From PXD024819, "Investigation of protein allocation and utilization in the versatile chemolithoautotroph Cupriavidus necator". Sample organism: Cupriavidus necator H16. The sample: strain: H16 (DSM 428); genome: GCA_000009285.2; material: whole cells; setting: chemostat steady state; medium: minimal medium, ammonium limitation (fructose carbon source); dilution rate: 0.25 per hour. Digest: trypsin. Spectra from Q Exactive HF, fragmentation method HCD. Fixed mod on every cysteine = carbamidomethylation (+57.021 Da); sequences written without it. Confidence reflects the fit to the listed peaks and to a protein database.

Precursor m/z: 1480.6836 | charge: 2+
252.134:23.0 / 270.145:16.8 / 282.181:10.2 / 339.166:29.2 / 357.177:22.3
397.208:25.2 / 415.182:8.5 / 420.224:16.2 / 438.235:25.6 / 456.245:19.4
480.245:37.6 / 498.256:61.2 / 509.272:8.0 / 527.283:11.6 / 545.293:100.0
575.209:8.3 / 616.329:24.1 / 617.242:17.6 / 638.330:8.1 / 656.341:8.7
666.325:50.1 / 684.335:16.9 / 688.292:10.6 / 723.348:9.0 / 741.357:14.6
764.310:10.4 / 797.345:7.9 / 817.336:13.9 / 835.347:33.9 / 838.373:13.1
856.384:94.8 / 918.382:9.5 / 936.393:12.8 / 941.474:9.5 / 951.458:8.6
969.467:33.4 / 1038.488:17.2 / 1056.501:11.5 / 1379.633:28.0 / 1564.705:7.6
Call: [Delta:H(2)C(2)]-AALDTWGDISFNYTPTDTSDFAPTASVA 40%
Precursor neutral mass: 2959.353 Da
Fragment matches:
252.134:23.0 int APT-H2O / 270.145:16.8 int APT / 282.181:10.2 b3 / 339.166:29.2 unknown / 357.177:22.3 int PTAS
397.208:25.2 b4 / 415.182:8.5 int TPTD / 420.224:16.2 unknown / 438.235:25.6 unknown / 456.245:19.4 int PTASV
480.245:37.6 b5-H2O / 498.256:61.2 b5 / 509.272:8.0 unknown / 527.283:11.6 y6-H2O / 545.293:100.0 y6
575.209:8.3 unknown / 616.329:24.1 y7 / 617.242:17.6 int PTDTSD / 638.330:8.1 unknown / 656.341:8.7 a6
666.325:50.1 b6-H2O / 684.335:16.9 b6 / 688.292:10.6 unknown / 723.348:9.0 b7-H2O / 741.357:14.6 b7
764.310:10.4 unknown / 797.345:7.9 unknown / 817.336:13.9 unknown / 835.347:33.9 unknown / 838.373:13.1 b8-H2O
856.384:94.8 b8 / 918.382:9.5 unknown / 936.393:12.8 unknown / 941.474:9.5 a9 / 951.458:8.6 b9-H2O
969.467:33.4 b9 / 1038.488:17.2 b10-H2O / 1056.501:11.5 b10 / 1379.633:28.0 y14 / 1564.705:7.6 b14-NH3